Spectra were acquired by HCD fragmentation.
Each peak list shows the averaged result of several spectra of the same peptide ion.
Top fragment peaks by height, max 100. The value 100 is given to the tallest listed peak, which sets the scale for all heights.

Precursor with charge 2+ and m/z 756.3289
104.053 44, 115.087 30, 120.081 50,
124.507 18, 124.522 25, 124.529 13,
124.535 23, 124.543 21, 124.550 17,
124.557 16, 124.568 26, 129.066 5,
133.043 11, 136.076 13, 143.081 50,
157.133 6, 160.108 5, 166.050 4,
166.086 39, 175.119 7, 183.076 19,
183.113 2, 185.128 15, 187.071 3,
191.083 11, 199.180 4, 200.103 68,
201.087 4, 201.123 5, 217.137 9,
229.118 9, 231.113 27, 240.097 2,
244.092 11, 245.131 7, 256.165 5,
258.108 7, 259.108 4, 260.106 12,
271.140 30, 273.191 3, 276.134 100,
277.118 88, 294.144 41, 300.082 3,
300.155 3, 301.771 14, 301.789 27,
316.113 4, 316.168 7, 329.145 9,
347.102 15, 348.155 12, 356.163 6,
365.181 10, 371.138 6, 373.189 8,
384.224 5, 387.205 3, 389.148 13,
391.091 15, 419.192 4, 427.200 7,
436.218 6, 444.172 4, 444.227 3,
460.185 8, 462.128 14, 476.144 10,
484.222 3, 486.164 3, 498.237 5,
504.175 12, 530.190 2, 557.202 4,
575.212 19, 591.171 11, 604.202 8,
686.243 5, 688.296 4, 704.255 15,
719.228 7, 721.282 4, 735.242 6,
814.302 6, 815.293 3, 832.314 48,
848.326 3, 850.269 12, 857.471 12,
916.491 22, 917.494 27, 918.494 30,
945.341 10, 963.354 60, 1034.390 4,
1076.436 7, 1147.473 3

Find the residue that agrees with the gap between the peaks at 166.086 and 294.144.
Taking the difference yields 128.058, in agreement with glutamine (Q), residue mass 128.059.

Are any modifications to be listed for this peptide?
Yes, report carbamidomethylation on C3.

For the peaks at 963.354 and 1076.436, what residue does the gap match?
The two peaks differ by 113.082; this matches leucine or isoleucine (L/I), residue mass 113.084.

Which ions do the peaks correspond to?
[(104.053, "imm M"), (120.081, "imm F"), (133.043, "imm C(cam)"), (166.086, "y1"), (201.123, "a2"), (229.118, "b2"), (256.165, "IAA internal"), (271.140, "AAQ internal"), (276.134, "y2-H2O"), (277.118, "y2-NH3"), (294.144, "y2"), (316.113, "DAE internal"), (316.168, "MIA internal"), (329.145, "AEQ internal"), (347.102, "C(cam)DA internal"), (348.155, "y3-NH3"), (365.181, "y3"), (371.138, "b3-H2O"), (373.189, "QMI internal"), (384.224, "IAAQ internal"), (387.205, "MIAA internal"), (389.148, "b3"), (391.091, "DC(cam)D internal"), (419.192, "y4-NH3"), (436.218, "y4"), (444.172, "DAEQ internal"), (444.227, "QMIA internal"), (460.185, "AEQM internal"), (462.128, "DC(cam)DA internal"), (476.144, "C(cam)DAE internal"), (486.164, "b4-H2O"), (504.175, "b4"), (557.202, "b5-H2O"), (575.212, "b5"), (686.243, "b6-H2O"), (704.255, "b6"), (814.302, "b7-H2O"), (815.293, "b7-NH3"), (832.314, "b7"), (945.341, "b8-H2O"), (963.354, "b8"), (1076.436, "b9"), (1147.473, "b10")]

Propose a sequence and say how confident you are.
LDC(cam)DAEQMIAAQF
Confidence: 99%

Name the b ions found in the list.
b2, b3, b4, b5, b6, b7, b8, b9 and b10.

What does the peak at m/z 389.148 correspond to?
m/z 389.148 is assigned as b3, that is, the first 3 residues (LDC), charge 1+.